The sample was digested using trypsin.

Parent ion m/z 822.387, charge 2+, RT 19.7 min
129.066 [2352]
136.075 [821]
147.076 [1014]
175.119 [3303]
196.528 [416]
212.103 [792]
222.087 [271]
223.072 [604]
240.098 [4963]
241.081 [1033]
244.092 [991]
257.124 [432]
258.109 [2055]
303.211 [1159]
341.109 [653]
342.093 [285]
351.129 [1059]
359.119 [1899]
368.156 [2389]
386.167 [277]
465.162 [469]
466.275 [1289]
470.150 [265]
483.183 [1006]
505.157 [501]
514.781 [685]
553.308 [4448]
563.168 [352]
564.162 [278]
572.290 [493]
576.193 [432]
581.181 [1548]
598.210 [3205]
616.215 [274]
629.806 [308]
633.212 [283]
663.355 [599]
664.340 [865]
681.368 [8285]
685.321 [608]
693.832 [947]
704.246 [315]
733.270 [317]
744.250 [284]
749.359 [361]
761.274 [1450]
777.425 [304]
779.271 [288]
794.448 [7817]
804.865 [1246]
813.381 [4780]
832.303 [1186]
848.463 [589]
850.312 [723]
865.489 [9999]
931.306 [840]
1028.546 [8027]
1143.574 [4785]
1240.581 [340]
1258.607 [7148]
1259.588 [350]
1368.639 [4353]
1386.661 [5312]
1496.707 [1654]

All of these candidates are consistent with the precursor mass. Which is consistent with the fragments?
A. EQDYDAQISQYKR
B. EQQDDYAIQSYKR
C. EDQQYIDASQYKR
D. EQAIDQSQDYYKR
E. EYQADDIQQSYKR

B; EQQDDYAIQSYKR.

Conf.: 99%
Assigned peaks: 175.12: y1; 303.21: y2; 466.28: y3; 553.31: y4; 681.37: y5; 794.45: y6; 865.49: y7; 1028.55: y8; 514.78: y8++; 1143.57: y9; 572.29: y9++; 1258.61: y10; 629.81: y10++; 1386.66: y11; 693.83: y11++; 258.11: b2; 386.17: b3; 616.22: b5; 779.27: b6; 850.31: b7; 663.36: y5-H2O; 664.34: y5-NH3; 777.43: y6-NH3; 848.46: y7-NH3; 1240.58: y10-H2O; 1368.64: y11-H2O; 685.32: y11-NH3++; 1496.71: y12-H2O; 749.36: y12-NH3++; 240.10: b2-H2O; 241.08: b2-NH3; 368.16: b3-H2O; 483.18: b4-H2O; 598.21: b5-H2O; 761.27: b6-H2O; 832.30: b7-H2O; 813.38: prec-H2O++; 244.09: int QD; 257.12: int QQ; 359.12: int QDD; 465.16: int DDYA; 136.08: immonium Y